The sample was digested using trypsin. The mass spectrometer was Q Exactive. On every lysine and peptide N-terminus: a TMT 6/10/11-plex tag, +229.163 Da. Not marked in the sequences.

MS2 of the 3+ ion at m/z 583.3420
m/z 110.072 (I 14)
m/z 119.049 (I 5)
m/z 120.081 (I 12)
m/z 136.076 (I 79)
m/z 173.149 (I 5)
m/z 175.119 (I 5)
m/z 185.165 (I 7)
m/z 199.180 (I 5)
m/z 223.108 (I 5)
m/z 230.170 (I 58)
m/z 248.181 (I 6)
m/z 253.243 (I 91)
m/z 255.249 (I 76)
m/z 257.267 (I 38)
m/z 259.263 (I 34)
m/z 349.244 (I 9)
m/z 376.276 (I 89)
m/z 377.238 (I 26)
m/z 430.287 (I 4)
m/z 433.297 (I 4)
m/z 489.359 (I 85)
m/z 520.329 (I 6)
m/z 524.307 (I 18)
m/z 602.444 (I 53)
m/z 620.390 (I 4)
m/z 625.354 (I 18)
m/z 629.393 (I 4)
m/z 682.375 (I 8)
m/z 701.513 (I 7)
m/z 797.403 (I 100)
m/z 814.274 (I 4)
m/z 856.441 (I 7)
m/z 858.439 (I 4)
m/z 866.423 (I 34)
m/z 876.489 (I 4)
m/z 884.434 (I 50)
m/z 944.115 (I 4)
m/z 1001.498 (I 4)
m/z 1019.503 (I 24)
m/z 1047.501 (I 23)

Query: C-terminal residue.
Lysine (K).

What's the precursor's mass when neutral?
1747.004 Da, calculated as (m/z − 1.00728) × 3.

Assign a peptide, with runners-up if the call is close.
1. FFTGDSYVILK (0.99)

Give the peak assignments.
797.40 is b5 | 376.28 is y1 | 489.36 is y2 | 136.08 is imm. Y | 230.17 is intact tag | 602.44 is y3 | 884.43 is b6 | 866.42 is b6-H2O | 377.24 is b1 | 1019.50 is a7 | 1047.50 is b7 | 625.35 is b3 | 524.31 is b2 | 120.08 is imm. F | 349.24 is a1 | 682.38 is b4 | 856.44 is a6 | 701.51 is y4

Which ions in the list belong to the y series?
y1, y2, y3 and y4.

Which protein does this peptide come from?
Villin-4 (KIW84_014048, A0A9D5GYM0, Pisum sativum), residues 42 to 52.